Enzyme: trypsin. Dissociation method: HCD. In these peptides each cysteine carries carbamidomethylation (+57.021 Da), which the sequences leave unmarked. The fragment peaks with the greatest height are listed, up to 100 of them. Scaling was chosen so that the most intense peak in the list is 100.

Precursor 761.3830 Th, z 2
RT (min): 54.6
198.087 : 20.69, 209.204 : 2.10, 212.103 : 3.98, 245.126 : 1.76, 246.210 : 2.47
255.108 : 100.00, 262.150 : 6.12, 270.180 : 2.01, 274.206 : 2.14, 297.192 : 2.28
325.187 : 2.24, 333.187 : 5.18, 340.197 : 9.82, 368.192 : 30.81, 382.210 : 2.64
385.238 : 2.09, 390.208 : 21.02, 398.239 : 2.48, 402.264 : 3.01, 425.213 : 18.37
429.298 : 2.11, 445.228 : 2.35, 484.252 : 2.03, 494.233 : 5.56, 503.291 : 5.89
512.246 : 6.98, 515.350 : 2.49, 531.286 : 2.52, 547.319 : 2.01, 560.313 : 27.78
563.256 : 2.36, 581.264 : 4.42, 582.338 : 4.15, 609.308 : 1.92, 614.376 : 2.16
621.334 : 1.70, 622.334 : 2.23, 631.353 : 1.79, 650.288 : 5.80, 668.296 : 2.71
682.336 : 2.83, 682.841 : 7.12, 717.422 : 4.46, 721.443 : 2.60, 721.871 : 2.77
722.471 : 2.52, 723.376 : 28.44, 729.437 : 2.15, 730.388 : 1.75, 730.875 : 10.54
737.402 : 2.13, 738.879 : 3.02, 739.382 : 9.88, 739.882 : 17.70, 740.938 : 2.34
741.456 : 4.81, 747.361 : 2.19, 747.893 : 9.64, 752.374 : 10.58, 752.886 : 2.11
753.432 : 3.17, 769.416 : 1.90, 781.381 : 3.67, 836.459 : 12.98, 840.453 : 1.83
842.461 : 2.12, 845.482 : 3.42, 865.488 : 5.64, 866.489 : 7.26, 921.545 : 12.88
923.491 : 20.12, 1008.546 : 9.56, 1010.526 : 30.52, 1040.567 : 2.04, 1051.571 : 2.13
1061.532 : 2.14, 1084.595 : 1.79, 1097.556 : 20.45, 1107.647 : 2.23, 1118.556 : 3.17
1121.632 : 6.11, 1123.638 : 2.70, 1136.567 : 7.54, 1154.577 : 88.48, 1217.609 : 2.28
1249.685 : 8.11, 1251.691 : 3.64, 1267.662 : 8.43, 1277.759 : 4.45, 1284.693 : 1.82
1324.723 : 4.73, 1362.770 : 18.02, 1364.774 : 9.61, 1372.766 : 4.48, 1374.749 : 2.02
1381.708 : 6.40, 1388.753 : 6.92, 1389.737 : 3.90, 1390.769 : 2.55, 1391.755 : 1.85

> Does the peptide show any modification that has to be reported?
Yes; carbamylation on the N-terminus.

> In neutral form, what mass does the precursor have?
The expression (m/z − 1.00728) × 2 evaluates to 1520.751 Da.

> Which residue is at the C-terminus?
Arginine, written R.

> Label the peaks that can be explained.
262.150 y2 +SR | 333.187 y3 +A | 390.208 y4 +G | 503.291 y5 +L | 560.313 y6 +G | 723.376 y7 +Y | 836.459 y8 +L | 923.491 y9 +S | 1010.526 y10 +S | 1097.556 y11 +S | 1154.577 y12 +G | 1267.662 y13 +L | 1381.708 y15 +GG | 198.087 b2 +(+43.01)-PG | 255.108 b3 +G | 368.192 b4 +L | 425.213 b5 +G | 512.246 b6 +S | 245.126 y2-NH3 | 1136.567 y12-H2O | 682.841 y15-NH3++ | 494.233 b6-H2O | 581.264 b7-H2O | 668.296 b8-H2O | 781.381 b9-H2O | 340.197 a4 | 484.252 a6 | 752.374 p-H2O++

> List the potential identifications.
(+43.01)-PGGLGSSSLYGLGASR (99%)

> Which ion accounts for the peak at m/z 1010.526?
For m/z 1010.526, the assignment is y10: the last 10 residues (SSLYGLGASR), charge 1+.